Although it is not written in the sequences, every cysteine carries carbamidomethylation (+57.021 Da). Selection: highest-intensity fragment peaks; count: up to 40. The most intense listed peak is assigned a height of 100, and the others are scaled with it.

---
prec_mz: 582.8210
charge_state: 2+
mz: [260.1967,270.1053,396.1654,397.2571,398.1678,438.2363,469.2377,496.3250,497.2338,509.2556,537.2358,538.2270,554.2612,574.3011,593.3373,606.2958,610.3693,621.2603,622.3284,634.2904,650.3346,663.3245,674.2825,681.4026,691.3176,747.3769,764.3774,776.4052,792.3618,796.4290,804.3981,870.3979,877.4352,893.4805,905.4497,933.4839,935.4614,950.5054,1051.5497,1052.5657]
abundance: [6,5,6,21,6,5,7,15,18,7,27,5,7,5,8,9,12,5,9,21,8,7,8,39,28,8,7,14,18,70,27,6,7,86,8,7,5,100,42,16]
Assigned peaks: y_2+ +LK (260.1967), y_3+ +H (397.2571), y_4+ +V (496.3250), y_5+ +N (610.3693), y_6+ +A (681.4026), y_7+ +D (796.4290), y_8+ +P (893.4805), y_9+ +G (950.5054), y_10+ +T (1051.5497), b_9+ (905.4497), y_5-NH3+ (593.3373), y_8-H2O++ (438.2363), y_9-NH3+ (933.4839), p-NH3++ (574.3011), internal PDAN (398.1678), internal PDANV (497.2338), internal PDANVH (634.2904)
Likeliest peptide: ITGPDANVHLK (confidence 99%)
Modifications: none; Monoisotopic mass: 1163.6299 Da; Mass error: -2.1 ppm; Intensity explained: 65%; Cleavages seen: 9 of 10; Protein's organism: Mus musculus

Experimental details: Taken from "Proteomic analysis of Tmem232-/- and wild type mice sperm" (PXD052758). The origin of the sample is Mus musculus. The study asks how loss of the transmembrane protein TMEM232 causes immotile, malformed sperm and male infertility in mice. Sperm from caudal epididymides of three Tmem232 knockout and three wild-type adult mice were compared by TMT-labelled quantitative proteomics. The sample: material: sperm from caudal epididymis; time: 8 weeks old; multiplexed genotypes: Tmem232 knockout and wild type. Digestion was done with trypsin. Mass spectrometer: timsTOF Pro. Where isotope peaks gave a fragment's charge, it was converted to its singly charged m/z.